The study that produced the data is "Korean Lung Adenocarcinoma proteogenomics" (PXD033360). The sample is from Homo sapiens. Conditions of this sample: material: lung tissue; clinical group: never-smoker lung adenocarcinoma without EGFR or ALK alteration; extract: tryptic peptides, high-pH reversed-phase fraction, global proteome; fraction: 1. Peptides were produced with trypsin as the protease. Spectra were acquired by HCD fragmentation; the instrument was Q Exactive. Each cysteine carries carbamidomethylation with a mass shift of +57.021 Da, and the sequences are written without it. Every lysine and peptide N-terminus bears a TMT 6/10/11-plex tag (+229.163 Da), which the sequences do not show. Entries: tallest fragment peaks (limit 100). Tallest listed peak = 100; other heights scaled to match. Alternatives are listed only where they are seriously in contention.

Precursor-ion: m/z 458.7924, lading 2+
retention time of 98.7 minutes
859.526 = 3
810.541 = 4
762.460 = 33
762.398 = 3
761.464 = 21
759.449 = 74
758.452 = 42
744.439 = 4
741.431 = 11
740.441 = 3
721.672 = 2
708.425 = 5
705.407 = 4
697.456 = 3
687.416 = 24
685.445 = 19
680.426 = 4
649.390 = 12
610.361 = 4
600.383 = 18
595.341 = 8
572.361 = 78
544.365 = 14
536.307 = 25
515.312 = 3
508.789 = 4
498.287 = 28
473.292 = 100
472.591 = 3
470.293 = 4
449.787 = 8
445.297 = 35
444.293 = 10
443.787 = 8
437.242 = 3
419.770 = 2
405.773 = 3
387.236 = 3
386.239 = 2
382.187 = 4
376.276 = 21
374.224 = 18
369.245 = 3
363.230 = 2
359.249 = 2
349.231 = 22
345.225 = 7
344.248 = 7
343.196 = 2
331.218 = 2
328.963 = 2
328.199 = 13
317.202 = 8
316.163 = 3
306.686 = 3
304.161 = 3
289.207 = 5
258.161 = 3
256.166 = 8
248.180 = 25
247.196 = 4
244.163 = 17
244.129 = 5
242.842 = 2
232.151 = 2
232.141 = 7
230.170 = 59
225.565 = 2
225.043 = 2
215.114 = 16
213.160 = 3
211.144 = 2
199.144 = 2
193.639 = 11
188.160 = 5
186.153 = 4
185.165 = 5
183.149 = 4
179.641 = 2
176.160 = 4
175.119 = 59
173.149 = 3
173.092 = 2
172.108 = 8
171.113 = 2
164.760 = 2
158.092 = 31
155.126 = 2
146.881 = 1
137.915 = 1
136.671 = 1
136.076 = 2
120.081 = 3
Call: SGVVLGR [confident, 99%]
Modifications: only the fixed ones; Formula: C37[13C]4H74N11[15N]O11; Precursor mass error: -0.2 ppm; Matched intensity: 49%; Bonds covered: 6 of 6; From protein: Epimerase family protein SDR39U1 (SDR39U1, Q9NRG7); Organism: Homo sapiens; Measured neutral mass: 915.570 Da
Fragment matches: 158.092 (y1-NH3); 171.113 (int(LG)); 175.119 (y1); 185.165 (int(VL-CO)); 199.144 (int(VV)); 213.160 (int(VL)); 215.114 (y2-NH3); 230.170 (whole tag); 232.141 (y2); 256.166 (int(GVV)); 289.207 (a1); 317.202 (b1); 328.199 (y3-NH3); 345.225 (y3); 374.224 (b2); 444.293 (y4); 445.297 (a3); 449.787 (p-H2O++); 473.292 (b3); 544.365 (a4); 572.361 (b4); 600.383 (y6); 685.445 (b5)